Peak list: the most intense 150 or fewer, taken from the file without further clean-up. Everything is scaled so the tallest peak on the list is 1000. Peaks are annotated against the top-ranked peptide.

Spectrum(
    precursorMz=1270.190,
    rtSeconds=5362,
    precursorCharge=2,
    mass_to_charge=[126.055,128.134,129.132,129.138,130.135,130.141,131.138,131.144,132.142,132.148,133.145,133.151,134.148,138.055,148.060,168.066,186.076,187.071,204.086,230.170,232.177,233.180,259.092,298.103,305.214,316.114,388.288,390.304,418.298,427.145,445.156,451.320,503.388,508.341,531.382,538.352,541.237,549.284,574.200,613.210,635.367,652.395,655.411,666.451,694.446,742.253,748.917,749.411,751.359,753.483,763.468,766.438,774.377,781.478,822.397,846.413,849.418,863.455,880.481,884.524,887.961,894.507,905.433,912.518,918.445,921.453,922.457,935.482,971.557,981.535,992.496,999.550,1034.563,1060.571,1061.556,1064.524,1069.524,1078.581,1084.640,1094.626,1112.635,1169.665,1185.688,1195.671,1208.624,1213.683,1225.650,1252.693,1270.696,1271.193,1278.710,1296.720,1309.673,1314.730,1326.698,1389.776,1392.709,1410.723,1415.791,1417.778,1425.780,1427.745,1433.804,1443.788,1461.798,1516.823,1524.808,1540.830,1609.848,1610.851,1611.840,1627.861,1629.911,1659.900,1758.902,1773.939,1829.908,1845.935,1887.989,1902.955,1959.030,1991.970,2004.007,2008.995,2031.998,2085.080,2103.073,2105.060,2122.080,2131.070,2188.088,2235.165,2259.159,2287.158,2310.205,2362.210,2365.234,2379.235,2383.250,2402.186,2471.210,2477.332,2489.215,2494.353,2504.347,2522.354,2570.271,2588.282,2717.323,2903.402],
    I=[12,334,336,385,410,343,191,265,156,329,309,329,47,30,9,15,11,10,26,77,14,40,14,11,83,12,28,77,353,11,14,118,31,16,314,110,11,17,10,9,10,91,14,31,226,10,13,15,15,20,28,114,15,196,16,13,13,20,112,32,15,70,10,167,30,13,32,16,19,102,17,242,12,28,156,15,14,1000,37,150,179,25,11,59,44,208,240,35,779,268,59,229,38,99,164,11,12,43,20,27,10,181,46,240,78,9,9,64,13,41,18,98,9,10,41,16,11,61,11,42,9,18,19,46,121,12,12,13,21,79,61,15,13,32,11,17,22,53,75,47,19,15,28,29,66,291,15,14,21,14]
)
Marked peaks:
tag reporter 128.134
tag reporter 129.132
tag reporter 129.138
tag reporter 130.135
tag reporter 130.141
tag reporter 131.138
tag reporter 131.144
tag reporter 132.142
tag reporter 132.148
tag reporter 133.145
tag reporter 133.151
tag reporter 134.148
intact tag 305.214
a_1+ 390.304
b_1+ 418.298
y_1+ 451.320
a_2+ 503.388
b_2+ 531.382
y_2+ 538.352
internal PTNNN 541.237
y_3-NH3+ 635.367
y_3+ 652.395
a_3+ 666.451
b_3+ 694.446
y_4-NH3+ 749.411
a_4+ 753.483
b_4-H2O+ 763.468
y_4+ 766.438
b_4+ 781.478
y_5-NH3+ 863.455
y_5+ 880.481
a_5+ 884.524
b_5-H2O+ 894.507
b_5+ 912.518
a_6+ 971.557
y_6+ 981.535
b_6+ 999.550
y_7-H2O+ 1060.571
y_7+ 1078.581
a_7+ 1084.640
b_7-H2O+ 1094.626
b_7+ 1112.635
a_8+ 1185.688
b_8-H2O+ 1195.671
y_8-NH3+ 1208.624
b_8+ 1213.683
y_8+ 1225.650
b_9-H2O+ 1296.720
y_9-NH3+ 1309.673
b_9+ 1314.730
y_9+ 1326.698
y_10-NH3+ 1410.723
y_10+ 1427.745
a_10+ 1433.804
b_10-H2O+ 1443.788
b_10+ 1461.798
y_11+ 1540.830
y_12-H2O+ 1609.848
y_12+ 1627.861
b_12+ 1659.900
y_13+ 1758.902
b_13+ 1773.939
y_14+ 1845.935
b_14+ 1887.989
y_15-NH3+ 1991.970
y_15+ 2008.995
y_16-NH3+ 2105.060
y_16+ 2122.080
Top hit: [+304.2071]-LIYSMSLTTFPTNNNSK[+304.2071], 99%
Elemental formula: C101[13C]14H185N23[15N]4O34S
Calculated mass: 2538.3649 Da
Explained intensity: 74%
Backbone bonds with an ion: 16 of 16
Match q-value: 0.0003
From protein: NADH-ubiquinone oxidoreductase chain 2 (ND2, Q5UAJ8)
Residues whose order the peaks leave open: none

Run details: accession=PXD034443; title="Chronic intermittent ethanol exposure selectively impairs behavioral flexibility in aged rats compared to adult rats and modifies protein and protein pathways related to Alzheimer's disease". The origin of the sample is Rattus norvegicus. Sample details: material: hippocampus; time: aged (70 weeks old at start); tmt mix: ethanol gavage and water gavage rats; fraction: 2. Digest: trypsin. Instrument | Q Exactive HF.